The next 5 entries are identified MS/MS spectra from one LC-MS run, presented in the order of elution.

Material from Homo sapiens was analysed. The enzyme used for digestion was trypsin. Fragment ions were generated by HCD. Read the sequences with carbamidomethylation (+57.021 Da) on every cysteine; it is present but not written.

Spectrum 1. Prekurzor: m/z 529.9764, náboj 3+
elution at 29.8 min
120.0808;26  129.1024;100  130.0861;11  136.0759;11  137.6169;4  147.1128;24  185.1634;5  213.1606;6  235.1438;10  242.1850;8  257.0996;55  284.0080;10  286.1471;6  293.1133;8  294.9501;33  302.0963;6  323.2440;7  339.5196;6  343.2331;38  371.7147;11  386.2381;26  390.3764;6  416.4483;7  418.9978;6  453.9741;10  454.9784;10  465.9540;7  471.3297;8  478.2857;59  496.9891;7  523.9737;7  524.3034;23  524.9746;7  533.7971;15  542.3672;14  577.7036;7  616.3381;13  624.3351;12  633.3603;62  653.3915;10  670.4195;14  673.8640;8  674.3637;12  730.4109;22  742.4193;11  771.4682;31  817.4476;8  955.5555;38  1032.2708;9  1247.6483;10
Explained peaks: 129.1024 (y1-H2O), 130.0861 (y1-NH3), 136.0759 (Imm-Y), 147.1128 (y1), 185.1634 (int(LV-CO)), 213.1606 (int(LV)), 242.1850 (b2), 293.1133 (int(YE)), 323.2440 (b3-H2O), 343.2331 (y3), 386.2381 (y7^2+), 471.3297 (y4), 478.2857 (y9^2+), 523.9737 (p-H2O^3+), 524.3034 (p-NH3^3+), 533.7971 (y10-H2O^2+), 542.3672 (y5), 616.3381 (b5-NH3), 624.3351 (y11^2+), 633.3603 (b5), 653.3915 (y6-NH3), 670.4195 (y6), 673.8640 (y12^2+), 674.3637 (y12^2+ M+1), 730.4109 (b6), 771.4682 (y7), 817.4476 (b7), 955.5555 (y9), 1247.6483 (y11)
Matches:
#1 KLVYEPSTQAKPVK | confident, 99%

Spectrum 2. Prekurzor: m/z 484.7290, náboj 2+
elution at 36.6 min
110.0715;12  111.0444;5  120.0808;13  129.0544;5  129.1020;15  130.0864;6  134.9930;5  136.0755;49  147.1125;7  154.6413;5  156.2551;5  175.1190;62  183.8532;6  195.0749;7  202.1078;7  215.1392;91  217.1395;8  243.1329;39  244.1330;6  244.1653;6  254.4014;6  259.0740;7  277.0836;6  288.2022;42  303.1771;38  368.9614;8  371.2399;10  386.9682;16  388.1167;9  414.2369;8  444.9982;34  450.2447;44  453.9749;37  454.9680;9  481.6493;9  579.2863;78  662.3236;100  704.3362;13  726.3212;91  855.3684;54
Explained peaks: 120.0808 (Imm-F), 175.1190 (y1), 215.1392 (a2), 243.1329 (b2), 259.0740 (int(EM[+15.9949]-H2O)), 277.0836 (int(EM[+15.9949])), 303.1771 (y2), 450.2447 (y3), 579.2863 (y4), 662.3236 (y5-CH4SO), 726.3212 (y5), 855.3684 (y6)
Matches:
#1 LEM[+15.9949]EFQR | confident, 99%

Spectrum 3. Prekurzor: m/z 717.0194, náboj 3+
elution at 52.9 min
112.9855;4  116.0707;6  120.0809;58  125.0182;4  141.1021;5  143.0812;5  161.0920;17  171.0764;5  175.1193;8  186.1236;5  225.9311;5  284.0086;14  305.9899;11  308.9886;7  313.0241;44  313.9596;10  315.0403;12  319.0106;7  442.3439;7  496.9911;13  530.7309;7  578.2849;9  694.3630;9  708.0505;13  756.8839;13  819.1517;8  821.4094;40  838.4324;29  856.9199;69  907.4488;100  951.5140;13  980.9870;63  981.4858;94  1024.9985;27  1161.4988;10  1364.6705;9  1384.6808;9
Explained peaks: 120.0809 (Imm-F), 161.0920 (a2), 171.0764 (b2-H2O), 175.1193 (y1), 756.8839 (y11^2+), 821.4094 (y12^2+), 856.9199 (y13^2+), 907.4488 (y14^2+), 980.9870 (y15^2+), 981.4858 (y15^2+ M+1), 1384.6808 (y10)
Matches:
#1 TSFTAEQLYRLEMEFQR | probable, 90%

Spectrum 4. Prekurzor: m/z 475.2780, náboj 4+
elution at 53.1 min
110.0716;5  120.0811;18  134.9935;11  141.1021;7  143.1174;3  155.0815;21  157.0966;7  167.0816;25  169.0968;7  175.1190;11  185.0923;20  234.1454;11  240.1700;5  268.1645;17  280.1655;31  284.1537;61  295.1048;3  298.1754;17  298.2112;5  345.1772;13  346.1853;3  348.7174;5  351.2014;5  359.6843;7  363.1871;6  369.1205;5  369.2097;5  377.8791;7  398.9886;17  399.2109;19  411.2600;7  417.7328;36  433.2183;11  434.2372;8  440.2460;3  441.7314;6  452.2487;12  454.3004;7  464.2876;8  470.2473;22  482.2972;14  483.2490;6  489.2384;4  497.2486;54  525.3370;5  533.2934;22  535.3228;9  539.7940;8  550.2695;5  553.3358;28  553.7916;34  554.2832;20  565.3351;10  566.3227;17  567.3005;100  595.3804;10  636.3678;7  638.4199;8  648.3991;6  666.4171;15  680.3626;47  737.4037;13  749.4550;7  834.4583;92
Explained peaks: 110.0716 (Imm-H), 141.1021 (a2), 155.0815 (int(PG)), 157.0966 (int(PS-CO)), 167.0816 (int(PS-H2O)), 169.0968 (b2), 175.1190 (y1), 185.0923 (int(PS)), 268.1645 (int(LPG)), 280.1655 (int(PSL-H2O)), 284.1537 (y5^2+), 298.1754 (int(PSL)), 298.2112 (int(LLA)), 351.2014 (b4-H2O), 369.2097 (b4), 377.8791 (y11^3+), 399.2109 (y3), 411.2600 (int(PSLL)), 417.7328 (y8^2+), 452.2487 (int(PSLPG)), 454.3004 (a5), 464.2876 (b5-H2O), 470.2473 (y4), 482.2972 (b5), 525.3370 (a6), 535.3228 (b6-H2O), 550.2695 (y5-NH3), 553.3358 (b6), 565.3351 (int(PSLPGL)), 566.3227 (y11^2+), 567.3005 (y5), 595.3804 (int(PSLLAL)), 638.4199 (a7), 648.3991 (b7-H2O), 666.4171 (b7), 737.4037 (y7), 749.4550 (b8-H2O), 834.4583 (y8)
Matches:
#1 APSLLALTPSLPGLPASHR | confident, 99%

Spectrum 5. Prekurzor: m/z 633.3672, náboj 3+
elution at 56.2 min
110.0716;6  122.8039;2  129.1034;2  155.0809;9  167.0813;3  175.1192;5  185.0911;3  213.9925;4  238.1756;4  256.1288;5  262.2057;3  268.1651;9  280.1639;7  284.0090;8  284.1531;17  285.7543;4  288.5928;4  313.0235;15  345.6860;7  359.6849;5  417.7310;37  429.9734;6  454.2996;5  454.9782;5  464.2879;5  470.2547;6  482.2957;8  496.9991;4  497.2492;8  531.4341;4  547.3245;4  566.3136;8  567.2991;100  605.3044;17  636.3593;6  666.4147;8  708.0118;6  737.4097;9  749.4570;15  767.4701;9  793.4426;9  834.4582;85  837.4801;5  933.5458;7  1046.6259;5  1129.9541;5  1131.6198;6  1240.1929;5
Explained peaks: 110.0716 (Imm-H), 155.0809 (int(PG)), 167.0813 (int(PS-H2O)), 175.1192 (y1), 185.0911 (int(PS)), 256.1288 (b3), 268.1651 (int(LPG)), 284.1531 (y5^2+), 417.7310 (y8^2+), 454.2996 (a5), 464.2879 (b5-H2O), 470.2547 (y4), 482.2957 (b5), 566.3136 (y11^2+), 567.2991 (y5), 666.4147 (b7), 737.4097 (y7), 749.4570 (b8-H2O), 767.4701 (b8), 834.4582 (y8), 933.5458 (b10-H2O), 1046.6259 (b11-H2O), 1131.6198 (y11)
Matches:
#1 APSLLALTPSLPGLPASHR | confident, 99%